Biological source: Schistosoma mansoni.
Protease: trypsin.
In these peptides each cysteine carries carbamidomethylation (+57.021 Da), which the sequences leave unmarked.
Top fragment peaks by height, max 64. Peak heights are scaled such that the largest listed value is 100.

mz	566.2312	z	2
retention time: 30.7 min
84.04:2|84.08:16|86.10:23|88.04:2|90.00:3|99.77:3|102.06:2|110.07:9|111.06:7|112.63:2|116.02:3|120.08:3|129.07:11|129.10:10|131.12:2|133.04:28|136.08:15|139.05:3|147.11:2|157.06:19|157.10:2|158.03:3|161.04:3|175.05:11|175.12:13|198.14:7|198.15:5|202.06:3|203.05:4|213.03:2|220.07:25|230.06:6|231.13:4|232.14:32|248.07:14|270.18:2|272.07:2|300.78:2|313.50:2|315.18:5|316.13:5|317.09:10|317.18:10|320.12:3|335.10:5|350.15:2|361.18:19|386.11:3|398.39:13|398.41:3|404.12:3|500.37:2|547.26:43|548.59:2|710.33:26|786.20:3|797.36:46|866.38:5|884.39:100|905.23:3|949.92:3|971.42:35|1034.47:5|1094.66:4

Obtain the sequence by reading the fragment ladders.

Since the precursor at m/z 566.2312 has charge 2+, its neutral mass is 1130.448 Da.

y ladder (C-terminus first), start = water + proton (19.018):
y1 175.12: +156.10 = R
y2 232.14: +57.02 = G
y3 361.18: +129.04 = E
y4 547.26: +186.08 = W
y5 710.33: +163.07 = Y
y6 797.36: +87.03 = S
y7 884.39: +87.03 = S
y8 971.42: +87.03 = S
What is left from the last y ion to MH+: 160.04 = C(+57.02)

b ions in order from the N-terminus, measured from a proton (1.007):
b2 248.07: +247.06 = a gap (could be C(+57.02) + S, in either order)
b3 335.10: +87.03 = S

The spectrum matches CSSSYWEGR, whose calculated mass is 1130.445 Da.

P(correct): 99%
Peak labels:
imm E-18: 84.04
imm E: 102.06
a1: 133.04
imm Y: 136.08
y1: 175.12
a2: 220.07
b2-18: 230.06
y2: 232.14
b2: 248.07
WE internal: 316.13
b3-18: 317.09
b3: 335.10
YW internal: 350.15
y3: 361.18
b4-18: 404.12
y4: 547.26
y5: 710.33
y6: 797.36
y7-18: 866.38
y7: 884.39
y8: 971.42